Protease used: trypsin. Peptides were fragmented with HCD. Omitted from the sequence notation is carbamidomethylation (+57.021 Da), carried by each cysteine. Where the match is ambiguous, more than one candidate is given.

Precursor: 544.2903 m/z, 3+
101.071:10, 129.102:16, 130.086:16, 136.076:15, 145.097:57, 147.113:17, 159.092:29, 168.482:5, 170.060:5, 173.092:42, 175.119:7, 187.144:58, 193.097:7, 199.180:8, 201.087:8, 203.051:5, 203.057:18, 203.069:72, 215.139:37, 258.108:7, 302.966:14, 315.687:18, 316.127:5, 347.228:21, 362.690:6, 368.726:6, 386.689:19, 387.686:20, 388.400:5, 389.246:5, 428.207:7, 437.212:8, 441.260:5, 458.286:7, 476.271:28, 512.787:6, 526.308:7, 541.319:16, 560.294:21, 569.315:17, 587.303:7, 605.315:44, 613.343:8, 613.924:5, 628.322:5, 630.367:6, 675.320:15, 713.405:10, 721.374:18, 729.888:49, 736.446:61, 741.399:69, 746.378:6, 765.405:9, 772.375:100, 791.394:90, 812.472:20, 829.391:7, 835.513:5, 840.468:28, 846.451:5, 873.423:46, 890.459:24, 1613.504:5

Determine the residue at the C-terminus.
Lysine (K).

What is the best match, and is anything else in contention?
TAIRNGQVWEESLK, 99%

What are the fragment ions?
101.071	immonium Q
129.102	y1-H2O
130.086	y1-NH3
145.097	a2
147.113	y1
159.092	immonium W
173.092	b2
316.127	WE internal
347.228	y3
362.690	b7-NH3 2+
387.686	y6-NH3 2+
441.260	IRNG internal
476.271	y4
587.303	y5-H2O
605.315	y5
613.343	b6
713.405	a7
721.374	y12-NH3 2+
729.888	y12 2+
741.399	b7
765.405	y13 2+
791.394	y6
812.472	a8
840.468	b8
890.459	y7

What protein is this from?
Lactoperoxidase (LPO, P22079), residues 83 to 96.

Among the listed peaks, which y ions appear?
y1, y3, y4, y5, y6, y7, y12 and y13.

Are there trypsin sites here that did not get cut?
The chain stayed uncut after R4, which makes 1.